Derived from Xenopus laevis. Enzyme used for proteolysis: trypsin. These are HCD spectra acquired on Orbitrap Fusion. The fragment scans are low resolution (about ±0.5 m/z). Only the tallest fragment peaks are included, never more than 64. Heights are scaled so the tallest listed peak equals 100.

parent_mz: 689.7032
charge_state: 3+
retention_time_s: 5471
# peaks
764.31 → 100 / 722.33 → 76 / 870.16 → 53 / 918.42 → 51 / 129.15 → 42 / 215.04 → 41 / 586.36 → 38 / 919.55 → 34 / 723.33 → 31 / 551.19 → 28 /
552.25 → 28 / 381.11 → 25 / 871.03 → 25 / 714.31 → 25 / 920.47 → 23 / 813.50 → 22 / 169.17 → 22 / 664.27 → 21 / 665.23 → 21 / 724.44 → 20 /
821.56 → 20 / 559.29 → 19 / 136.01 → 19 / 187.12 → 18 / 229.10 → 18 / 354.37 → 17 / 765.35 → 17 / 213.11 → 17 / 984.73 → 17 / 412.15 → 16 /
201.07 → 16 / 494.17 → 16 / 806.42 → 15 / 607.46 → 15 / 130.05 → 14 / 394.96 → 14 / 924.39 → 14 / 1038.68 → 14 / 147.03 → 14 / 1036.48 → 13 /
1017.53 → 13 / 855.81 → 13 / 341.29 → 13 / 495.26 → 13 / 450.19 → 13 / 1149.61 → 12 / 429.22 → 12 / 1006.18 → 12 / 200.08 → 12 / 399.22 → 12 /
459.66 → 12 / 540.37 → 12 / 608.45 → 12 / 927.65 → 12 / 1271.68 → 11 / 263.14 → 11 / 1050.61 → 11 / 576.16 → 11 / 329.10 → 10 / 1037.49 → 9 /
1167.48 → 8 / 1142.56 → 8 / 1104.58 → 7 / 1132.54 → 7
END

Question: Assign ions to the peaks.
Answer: 129.15 is y1-H2O | 147.03 is y1 | 187.12 is a2 | 215.04 is b2 | 329.10 is b3 | 381.11 is y3 | 459.66 is y8^2 | 494.17 is y4 | 664.27 is b12-H2O^2 | 722.33 is y6 | 723.33 is y6+i | 764.31 is y13^2 | 821.56 is y14^2 | 870.16 is y15^2 | 918.42 is y8 | 919.55 is y8+i | 984.73 is y17^2 | 1036.48 is b9 | 1037.49 is b9+i | 1132.54 is b10-NH3 | 1149.61 is b10

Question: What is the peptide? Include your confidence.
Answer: VDNPDPERLIPVPMISFK
Est. probability: 99%

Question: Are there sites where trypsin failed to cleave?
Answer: Yes: after R8 (1 in all).

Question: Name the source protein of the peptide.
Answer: 54 kDa nucleoporin (nup54.L, A0A8J1N0I9), residues 393 to 410.